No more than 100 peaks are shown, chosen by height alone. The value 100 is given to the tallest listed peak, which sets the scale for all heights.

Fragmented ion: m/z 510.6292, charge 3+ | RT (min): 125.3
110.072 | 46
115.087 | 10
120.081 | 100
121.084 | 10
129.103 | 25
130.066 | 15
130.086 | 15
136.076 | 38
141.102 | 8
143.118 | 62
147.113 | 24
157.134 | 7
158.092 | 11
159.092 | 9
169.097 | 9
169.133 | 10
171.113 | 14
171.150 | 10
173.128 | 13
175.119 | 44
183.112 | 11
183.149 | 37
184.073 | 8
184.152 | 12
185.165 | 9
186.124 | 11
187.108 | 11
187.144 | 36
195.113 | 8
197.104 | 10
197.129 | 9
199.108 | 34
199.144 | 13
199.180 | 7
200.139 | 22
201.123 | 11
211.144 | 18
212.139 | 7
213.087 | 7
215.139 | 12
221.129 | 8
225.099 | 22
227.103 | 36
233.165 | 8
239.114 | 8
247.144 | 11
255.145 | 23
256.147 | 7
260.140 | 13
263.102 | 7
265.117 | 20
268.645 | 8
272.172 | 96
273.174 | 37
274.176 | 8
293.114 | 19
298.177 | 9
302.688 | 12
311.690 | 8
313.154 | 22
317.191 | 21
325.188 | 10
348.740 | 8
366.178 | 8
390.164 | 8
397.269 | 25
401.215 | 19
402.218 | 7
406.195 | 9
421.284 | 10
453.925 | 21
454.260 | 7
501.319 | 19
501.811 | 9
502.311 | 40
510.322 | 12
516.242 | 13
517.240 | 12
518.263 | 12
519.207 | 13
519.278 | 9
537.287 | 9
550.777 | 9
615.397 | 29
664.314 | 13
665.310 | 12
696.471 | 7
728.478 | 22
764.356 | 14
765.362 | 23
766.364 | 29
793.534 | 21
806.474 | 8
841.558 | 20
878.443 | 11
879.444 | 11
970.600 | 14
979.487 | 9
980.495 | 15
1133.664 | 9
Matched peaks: {"136.076": "imm. Y", "143.118": "a2", "158.092": "y1-NH3", "171.113": "b2", "175.119": "y1", "317.191": "y3", "421.284": "y7++", "453.925": "y11+++", "454.260": "y11+++ 13C", "502.311": "y4", "615.397": "y5", "728.478": "y6", "841.558": "y7", "970.600": "y8", "1133.664": "y9"}
Putative IDs:
1. GIPEYELLIK[+57.0215]AAR (0.90)
Monoisotopic mass: 1528.8613 Da
Mass error: +2.9 ppm
Share of listed intensity explained: 21%
Bonds covered: 9 of 12
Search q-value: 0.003

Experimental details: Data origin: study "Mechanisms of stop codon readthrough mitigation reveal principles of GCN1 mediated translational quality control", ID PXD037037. The study's record names Caenorhabditis elegans and Homo sapiens. Proteins were digested with trypsin. The fragmentation method was HCD, and the measurements were made on Q Exactive HF.